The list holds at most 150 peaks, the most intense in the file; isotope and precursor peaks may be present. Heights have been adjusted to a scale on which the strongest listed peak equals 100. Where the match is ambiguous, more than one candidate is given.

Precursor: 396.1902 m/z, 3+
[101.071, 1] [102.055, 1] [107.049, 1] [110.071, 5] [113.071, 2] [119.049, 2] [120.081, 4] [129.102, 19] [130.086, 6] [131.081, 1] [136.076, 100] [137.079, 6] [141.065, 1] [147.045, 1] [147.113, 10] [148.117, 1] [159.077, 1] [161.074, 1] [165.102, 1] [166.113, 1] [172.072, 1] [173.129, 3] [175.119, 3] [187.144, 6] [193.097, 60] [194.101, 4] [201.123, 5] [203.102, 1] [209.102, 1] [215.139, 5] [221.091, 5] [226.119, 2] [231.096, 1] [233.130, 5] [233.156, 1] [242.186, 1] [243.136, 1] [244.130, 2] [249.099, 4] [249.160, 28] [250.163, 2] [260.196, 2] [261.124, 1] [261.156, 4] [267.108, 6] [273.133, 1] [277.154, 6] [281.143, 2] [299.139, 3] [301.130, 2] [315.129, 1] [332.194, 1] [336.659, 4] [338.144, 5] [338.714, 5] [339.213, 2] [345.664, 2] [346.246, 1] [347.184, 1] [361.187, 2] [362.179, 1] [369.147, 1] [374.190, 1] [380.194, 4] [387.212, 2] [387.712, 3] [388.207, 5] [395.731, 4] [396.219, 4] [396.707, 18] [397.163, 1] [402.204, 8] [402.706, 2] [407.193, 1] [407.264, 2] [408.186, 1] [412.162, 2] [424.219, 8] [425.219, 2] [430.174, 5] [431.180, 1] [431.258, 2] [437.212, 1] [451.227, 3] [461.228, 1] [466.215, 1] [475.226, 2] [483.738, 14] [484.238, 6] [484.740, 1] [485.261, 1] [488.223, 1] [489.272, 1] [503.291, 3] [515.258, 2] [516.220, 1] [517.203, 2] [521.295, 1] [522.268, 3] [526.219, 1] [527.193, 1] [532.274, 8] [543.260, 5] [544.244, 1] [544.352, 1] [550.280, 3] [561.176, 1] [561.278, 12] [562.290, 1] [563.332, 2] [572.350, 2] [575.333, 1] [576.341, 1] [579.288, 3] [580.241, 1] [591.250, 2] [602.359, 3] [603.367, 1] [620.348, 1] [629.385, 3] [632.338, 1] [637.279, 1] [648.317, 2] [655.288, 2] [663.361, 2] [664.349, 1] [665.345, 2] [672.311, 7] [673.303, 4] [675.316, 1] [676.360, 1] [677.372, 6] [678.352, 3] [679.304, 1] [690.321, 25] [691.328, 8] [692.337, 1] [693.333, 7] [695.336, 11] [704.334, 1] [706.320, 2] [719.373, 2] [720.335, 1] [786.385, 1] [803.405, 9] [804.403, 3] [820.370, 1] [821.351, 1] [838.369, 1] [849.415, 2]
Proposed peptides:
1) GYYIEHYNK (prob. 0.99)
Modifications: none
Calculated monoisotopic mass: 1185.5455 Da
Intensity explained: 64%
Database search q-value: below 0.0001
Species: Cellulophaga lytica
Observed mass: 1185.549 Da
Peak labels: 136.076 Y immonium, 193.097 a2, 249.160 int YI-28, 690.321 y5, 129.102 y1-18, 483.738 y7^2, 561.278 y4, 147.113 y1, 803.405 y6, 691.328 y5 iso1, 424.219 y3, 402.204 y6^2, 672.311 y5-18, 130.086 y1-17, 137.079 Y immonium iso1, 484.238 y7^2 iso1, 267.108 int EH, 277.154 int YI, 430.174 int EHY, 110.071 H immonium, 215.139 int IE-28, 221.091 b2, 543.260 int YIEH, 380.194 int IEH, 194.101 a2 iso1, 336.659 y5-18^2, 249.099 int EH-18, 261.156 y2, 804.403 y6 iso1, 250.163 int YI-28 iso1, 301.130 int HY, 402.706 y6^2 iso1, 475.226 y7-17^2, 281.143 y4^2, 425.219 y3 iso1, 412.162 int EHY-18, 345.664 y5^2, 244.130 y2-17, 273.133 int HY-28, 484.740 y7^2 iso2, 407.193 y3-17, 692.337 y5 iso2, 243.136 int IE, 131.081 y2^2, 148.117 y1 iso1, 102.055 E immonium, 431.180 int EHY iso1, 786.385 y6-17

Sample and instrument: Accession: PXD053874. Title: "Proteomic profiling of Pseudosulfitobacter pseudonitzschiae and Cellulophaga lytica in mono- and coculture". Organisms in this study: Cellulophaga lytica and Pseudosulfitobacter pseudonitzschiae. The study examines how coculture on agar affects the proteomes of the marine bacteria Pseudosulfitobacter pseudonitzschiae SW and Cellulophaga lytica PlyA2, which interact through microbial hitchhiking. Monocultures of each strain and cocultures were grown on rich marine agar, with four biological replicate plates per condition, and analysed by label-free shotgun proteomics. Cells harvested from RMAR agar plates, lysed in SDS/DTT buffer by sonication, digested using protein aggregation capture on microparticles; nano-LC (nLC1000) Orbitrap Exploris 480 data-dependent MS/MS, label-free quantification with MaxQuant. Sample details: material: cells from agar colonies; medium: RMAR agar (1.2% agar). Digestion of the proteins employed trypsin. Mass spectrometer Orbitrap Exploris 480, fragmentation HCD.